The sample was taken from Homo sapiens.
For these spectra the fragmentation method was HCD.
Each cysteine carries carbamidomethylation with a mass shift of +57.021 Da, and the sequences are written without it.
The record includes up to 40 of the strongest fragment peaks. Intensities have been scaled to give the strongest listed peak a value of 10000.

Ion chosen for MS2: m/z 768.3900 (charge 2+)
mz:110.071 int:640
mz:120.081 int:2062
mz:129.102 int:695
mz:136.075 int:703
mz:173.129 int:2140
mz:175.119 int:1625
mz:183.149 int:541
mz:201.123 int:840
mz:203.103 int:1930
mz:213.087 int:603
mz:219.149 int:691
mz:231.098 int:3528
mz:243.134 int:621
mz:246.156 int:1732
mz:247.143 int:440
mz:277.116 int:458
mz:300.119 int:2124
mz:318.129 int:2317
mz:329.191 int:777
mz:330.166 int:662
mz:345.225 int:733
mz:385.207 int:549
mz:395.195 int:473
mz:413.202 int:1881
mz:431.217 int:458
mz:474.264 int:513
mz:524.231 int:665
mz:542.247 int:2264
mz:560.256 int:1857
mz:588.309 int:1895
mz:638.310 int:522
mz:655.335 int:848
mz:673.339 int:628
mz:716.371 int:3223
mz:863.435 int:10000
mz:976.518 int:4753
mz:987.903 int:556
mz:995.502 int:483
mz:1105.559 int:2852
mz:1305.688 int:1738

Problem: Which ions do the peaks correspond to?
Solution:
175.119  y1
246.156  y2
345.225  y3
474.264  y4
588.309  y5
716.371  y6
863.435  y7
976.518  y8
1105.559  y9
1305.688  y11
231.098  b2
318.129  b3
431.217  b4
560.256  b5
673.339  b6
213.087  b2-H2O
300.119  b3-H2O
413.202  b4-H2O
542.247  b5-H2O
655.335  b6-H2O
203.103  a2
173.129  int(SL-CO)
201.123  int(SL)
243.134  int(LE)
330.166  int(ESL)
120.081  Imm-F

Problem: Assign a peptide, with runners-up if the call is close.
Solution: TESLEIFQNEVAR
P(correct): 99%

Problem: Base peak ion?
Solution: It is y7 at m/z 863.435: the last 7 residues (FQNEVAR), charge 1+.

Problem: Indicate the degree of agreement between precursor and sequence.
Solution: Expected m/z 768.3886; deviation +1.8 ppm.

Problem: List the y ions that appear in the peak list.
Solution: y1, y2, y3, y4, y5, y6, y7, y8, y9 and y11.

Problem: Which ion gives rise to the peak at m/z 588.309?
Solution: For m/z 588.309, the assignment is y5: the last 5 residues (NEVAR), charge 1+.